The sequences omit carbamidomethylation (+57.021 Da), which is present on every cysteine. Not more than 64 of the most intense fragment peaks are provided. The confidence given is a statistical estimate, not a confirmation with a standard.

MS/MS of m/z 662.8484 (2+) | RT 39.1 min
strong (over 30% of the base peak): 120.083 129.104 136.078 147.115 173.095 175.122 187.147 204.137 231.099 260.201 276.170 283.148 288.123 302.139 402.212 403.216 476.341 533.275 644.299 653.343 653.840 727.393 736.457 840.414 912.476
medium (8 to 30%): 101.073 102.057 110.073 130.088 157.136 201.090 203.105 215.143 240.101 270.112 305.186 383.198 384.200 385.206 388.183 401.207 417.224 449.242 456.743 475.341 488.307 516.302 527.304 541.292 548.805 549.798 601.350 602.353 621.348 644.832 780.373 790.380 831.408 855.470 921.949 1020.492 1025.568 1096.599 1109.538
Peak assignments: y1 at 147.115; y2 at 204.137; y3 at 305.186; y5 at 449.242; b4 at 527.304; y1-H2O at 129.104; y1-NH3 at 130.088; y7-H2O at 780.373; a1 at 101.073; p-H2O^2 at 653.840; imm E at 102.057; imm F at 120.083
Possible sequences:
* QRIEW[Oxidation]FGSTGK (70%)
Measured neutral mass: 1323.682 Da

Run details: Conditions of this sample: material: bacterial cells; medium: meat simulation medium; time: exponential growth phase. Proteins were digested with trypsin. Acquired on Q Exactive HF-X with HCD.